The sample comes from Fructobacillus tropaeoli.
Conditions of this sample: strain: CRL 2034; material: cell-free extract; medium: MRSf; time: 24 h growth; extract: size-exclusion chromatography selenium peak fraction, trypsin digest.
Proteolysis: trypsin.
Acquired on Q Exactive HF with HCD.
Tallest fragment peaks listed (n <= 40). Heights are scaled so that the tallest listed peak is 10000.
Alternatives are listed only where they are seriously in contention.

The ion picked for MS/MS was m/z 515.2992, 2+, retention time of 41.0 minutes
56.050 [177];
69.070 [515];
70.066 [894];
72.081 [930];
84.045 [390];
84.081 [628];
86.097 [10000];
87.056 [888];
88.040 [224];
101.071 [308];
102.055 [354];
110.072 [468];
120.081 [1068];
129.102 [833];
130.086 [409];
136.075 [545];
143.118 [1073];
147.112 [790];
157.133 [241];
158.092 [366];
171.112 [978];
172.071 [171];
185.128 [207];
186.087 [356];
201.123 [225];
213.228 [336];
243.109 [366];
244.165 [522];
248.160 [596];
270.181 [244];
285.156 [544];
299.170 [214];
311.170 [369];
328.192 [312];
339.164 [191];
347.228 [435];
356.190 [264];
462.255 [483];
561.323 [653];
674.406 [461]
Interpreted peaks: {"y1": 147.112, "y2": 248.160, "y3": 347.228, "y4": 462.255, "y5": 561.323, "y6": 674.406, "b2": 171.112, "b3": 285.156, "b4": 356.190, "y1-H2O": 129.102, "y1-NH3": 130.086, "b4-NH3": 339.164, "a2": 143.118, "int AL-CO": 157.133, "int NA-CO": 158.092, "int GN": 172.071, "int AL": 185.128, "int NA": 186.087, "int VT": 201.123, "int GNA": 243.109, "int NAL": 299.170, "imm. V": 72.081, "imm. K-NH3": 84.081, "imm. L/I": 86.097, "imm. N": 87.056, "imm. D": 88.040}
Proposed sequence: IGNALVDVTK 99%
Mods: none
Calculated mass: 1028.5866 Da
Explained intensity: 78%
Backbone bonds with an ion: 8 of 9
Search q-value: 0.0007
Species: Fructobacillus tropaeoli
Measured neutral mass: 1028.584 Da
Residues whose order the peaks leave open: I1-G2